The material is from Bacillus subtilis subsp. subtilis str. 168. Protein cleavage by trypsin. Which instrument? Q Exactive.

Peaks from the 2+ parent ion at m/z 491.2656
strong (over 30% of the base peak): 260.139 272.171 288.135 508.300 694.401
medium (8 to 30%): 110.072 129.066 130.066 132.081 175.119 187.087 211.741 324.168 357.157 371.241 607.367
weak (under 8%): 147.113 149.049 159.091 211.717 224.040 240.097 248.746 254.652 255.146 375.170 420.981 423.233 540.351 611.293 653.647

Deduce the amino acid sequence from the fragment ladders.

A neutral mass of 980.517 Da follows from the precursor at m/z 491.2656 with charge 2+.

The y ions, taken from the C-terminus, build up from water plus a proton (19.018):
y1 175.119: +156.101 = R
y2 272.171: +97.052 = P
y3 371.241: +99.070 = V
y4 508.300: +137.059 = H
y5 607.367: +99.067 = V
y6 694.401: +87.034 = S
Taking the last y ion from MH+ leaves 287.12 = tentatively M + R, or T + W, order unknown

b series read N-terminus first; origin at a proton (1.007):
b2 288.135: +287.128 = tentatively M + R, or T + W, order unknown
b3 375.170: +87.035 = S
b5 611.293: +236.123 = tentatively H + V, order unknown
Beyond the last b ion, up to the whole peptide (MH+, less water): 352.22 = a gap (residues unknown)

Partial sequence: (287.128 Da)SVHVPR.

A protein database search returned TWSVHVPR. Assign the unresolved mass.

287.128 = TW (calculated 287.127)
The peptide's calculated mass is 980.519 Da.

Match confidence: very strong
Peak identities:
  694.401 y(6)
  260.139 a(2)
  272.171 y(2)
  508.300 y(4)
  288.135 b(2)
  371.241 y(3)
  110.072 immonium H
  175.119 y(1)
  607.367 y(5)
  324.168 SVH internal
  357.157 b(3)-H2O
  159.091 immonium W
  255.146 y(2)-NH3
  254.652 y(4) 2+
  375.170 b(3)
  423.233 SVHV internal
  611.293 b(5)